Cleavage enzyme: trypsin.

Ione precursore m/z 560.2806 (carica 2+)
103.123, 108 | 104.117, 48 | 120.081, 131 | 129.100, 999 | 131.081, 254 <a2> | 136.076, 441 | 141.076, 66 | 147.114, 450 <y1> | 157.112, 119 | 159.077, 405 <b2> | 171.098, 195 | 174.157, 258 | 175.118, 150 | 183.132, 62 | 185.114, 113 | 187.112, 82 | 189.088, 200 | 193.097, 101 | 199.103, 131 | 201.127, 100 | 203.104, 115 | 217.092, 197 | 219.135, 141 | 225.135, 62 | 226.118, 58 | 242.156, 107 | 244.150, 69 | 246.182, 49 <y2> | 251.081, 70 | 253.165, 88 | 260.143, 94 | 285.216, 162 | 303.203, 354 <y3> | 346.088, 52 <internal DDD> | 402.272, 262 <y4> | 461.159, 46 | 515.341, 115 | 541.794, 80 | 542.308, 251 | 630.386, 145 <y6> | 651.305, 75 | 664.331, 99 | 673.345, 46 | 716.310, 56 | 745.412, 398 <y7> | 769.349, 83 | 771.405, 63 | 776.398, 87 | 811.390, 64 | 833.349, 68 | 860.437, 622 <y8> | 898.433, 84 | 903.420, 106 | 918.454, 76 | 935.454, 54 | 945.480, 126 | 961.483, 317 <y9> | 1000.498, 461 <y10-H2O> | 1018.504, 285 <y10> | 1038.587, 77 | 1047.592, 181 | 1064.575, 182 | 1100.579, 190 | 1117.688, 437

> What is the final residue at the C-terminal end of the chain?
It is lysine (K).

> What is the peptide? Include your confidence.
TGTDDDIVGVK (0.99)

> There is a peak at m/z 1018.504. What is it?
The peak at m/z 1018.504 is assigned to y10, which represents the last 10 residues (GTDDDIVGVK), charge 1+.

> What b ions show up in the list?
b2.

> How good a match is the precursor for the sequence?
Expected m/z 560.2800; deviation +1.0 ppm.

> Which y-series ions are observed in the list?
y1, y2, y3, y4, y6, y7, y8, y9 and y10.